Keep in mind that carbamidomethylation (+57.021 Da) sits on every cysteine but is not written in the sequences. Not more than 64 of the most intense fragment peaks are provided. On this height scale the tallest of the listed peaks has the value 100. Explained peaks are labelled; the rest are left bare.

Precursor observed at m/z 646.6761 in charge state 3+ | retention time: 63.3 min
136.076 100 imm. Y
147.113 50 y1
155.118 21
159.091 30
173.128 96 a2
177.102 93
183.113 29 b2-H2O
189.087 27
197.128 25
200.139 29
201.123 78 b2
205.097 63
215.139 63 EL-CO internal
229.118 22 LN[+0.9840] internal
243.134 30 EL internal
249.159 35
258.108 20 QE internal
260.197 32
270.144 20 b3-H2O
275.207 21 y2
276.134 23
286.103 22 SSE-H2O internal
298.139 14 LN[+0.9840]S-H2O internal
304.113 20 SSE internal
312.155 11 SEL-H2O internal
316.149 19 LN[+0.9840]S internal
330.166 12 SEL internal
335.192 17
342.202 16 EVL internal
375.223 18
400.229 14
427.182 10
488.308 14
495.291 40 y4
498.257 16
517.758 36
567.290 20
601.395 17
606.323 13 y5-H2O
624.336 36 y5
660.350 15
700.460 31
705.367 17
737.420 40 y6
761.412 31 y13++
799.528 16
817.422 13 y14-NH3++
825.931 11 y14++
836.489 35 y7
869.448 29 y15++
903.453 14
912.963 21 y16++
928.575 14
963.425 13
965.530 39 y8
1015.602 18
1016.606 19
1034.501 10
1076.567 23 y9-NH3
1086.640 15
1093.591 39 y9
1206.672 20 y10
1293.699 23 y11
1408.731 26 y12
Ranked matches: {"LSSELN[+0.9840]SLQEVLEGYKK": "98%"}
PTMs: deamidation on N6; Elemental formula: C85H140N20O31; Explained intensity: 60%; Bonds covered: 15 of 16; Measured neutral mass: 1937.006 Da

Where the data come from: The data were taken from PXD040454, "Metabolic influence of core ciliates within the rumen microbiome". Species of origin: Capra hircus. Genome-centric metaproteomics of rumen fluid from lactating cattle and goats fed a control diet or a diet supplemented with corn oil and wheat starch, to describe the metabolic niches of rumen protozoa (ciliates) relative to bacteria and their link to methane emission. This dataset holds goat rumen fluid metaproteomes. The sample: material: rumen fluid. Proteins were cut into peptides with trypsin. These spectra were measured on Q Exactive HF.